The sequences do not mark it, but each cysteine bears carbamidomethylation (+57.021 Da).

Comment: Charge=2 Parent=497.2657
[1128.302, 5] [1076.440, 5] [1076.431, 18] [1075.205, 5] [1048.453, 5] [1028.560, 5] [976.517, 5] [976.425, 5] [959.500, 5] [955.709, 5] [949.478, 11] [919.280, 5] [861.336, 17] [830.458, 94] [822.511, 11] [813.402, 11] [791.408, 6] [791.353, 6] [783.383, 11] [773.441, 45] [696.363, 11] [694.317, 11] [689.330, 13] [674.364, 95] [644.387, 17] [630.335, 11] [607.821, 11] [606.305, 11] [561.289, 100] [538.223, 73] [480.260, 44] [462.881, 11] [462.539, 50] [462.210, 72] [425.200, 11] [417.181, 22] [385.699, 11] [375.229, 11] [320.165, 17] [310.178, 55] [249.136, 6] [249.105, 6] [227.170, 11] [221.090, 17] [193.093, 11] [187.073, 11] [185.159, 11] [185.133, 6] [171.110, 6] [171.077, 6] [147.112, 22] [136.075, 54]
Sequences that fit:
1) YGVIADVEK - confident, 99%
PTMs: none
Molecular formula: C45H72N10O15
Theoretical neutral mass: 992.5179 Da
Error: -1.0 ppm
What each peak is: 136.075 (imm(Y)) | 147.112 (y1) | 187.073 (internal-AD) | 221.090 (b2) | 320.165 (b3) | 375.229 (y3) | 561.289 (y5) | 674.364 (y6) | 773.441 (y7) | 830.458 (y8)

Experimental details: Experimental condition: organism: Schwanniomyces etchellsii; strain: CECT 11406; material: yeast cells. Digestion protease: trypsin. Mass spectrometer: TripleTOF 6600+.